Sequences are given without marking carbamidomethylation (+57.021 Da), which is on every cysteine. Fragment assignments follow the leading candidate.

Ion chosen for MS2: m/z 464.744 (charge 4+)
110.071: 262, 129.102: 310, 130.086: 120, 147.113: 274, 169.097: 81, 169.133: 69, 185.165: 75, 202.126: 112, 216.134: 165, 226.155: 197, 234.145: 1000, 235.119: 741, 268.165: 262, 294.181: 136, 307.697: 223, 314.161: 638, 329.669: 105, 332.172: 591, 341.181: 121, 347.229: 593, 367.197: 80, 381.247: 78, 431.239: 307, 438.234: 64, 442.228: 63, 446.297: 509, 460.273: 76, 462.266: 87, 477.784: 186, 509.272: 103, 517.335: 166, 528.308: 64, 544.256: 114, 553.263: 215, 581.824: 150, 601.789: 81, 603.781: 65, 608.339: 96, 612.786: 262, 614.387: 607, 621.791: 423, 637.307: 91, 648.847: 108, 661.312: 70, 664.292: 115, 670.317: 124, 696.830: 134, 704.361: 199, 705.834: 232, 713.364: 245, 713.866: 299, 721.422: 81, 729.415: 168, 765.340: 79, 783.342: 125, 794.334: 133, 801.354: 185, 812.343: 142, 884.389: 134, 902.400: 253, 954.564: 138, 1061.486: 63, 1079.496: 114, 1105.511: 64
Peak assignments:
  147.113 y1
  234.145 y2
  347.229 y3
  446.297 y4
  517.335 y5
  614.387 y6
  307.697 y6(2+)
  729.415 y7
  954.564 y9
  477.784 y9(2+)
  528.308 y10(2+)
  648.847 y13(2+)
  713.364 y14(2+)
  235.119 b2
  332.172 b3
  431.239 b4
  801.354 b8
  902.400 b9
  621.791 b12(2+)
  670.317 b13(2+)
  705.834 b14(2+)
  129.102 y1-18
  130.086 y1-17
  216.134 y2-18
  704.361 y14-18(2+)
  314.161 b3-18
  783.342 b8-18
  884.389 b9-18
  612.786 b12-18(2+)
  661.312 b13-18(2+)
  696.830 b14-18(2+)
  169.097 internal-PA
  226.155 internal-PK
  268.165 internal-PAV
  294.181 internal-PPV
  341.181 internal-PKD
  381.247 internal-PAVI
  438.234 internal-PKDP
  442.228 internal-TPKD
  509.272 internal-PKDPA
  608.339 internal-PKDPAV
  110.071 Imm-H
  713.866 y14(2+)+i
Sequence: HPPVESGD[-18.0106]TPKDPAVISK 40% / HPPVES[-18.0106]GDTPKDPAVISK 40% / HPPVE[-18.0106]SGDTPKDPAVISK 10%
The fragments leave the site open.
Organism: Homo sapiens

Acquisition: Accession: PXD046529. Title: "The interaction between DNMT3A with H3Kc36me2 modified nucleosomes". The analysed material came from Homo sapiens. The digest was prepared with trypsin. The spectra were recorded on Orbitrap Fusion Lumos.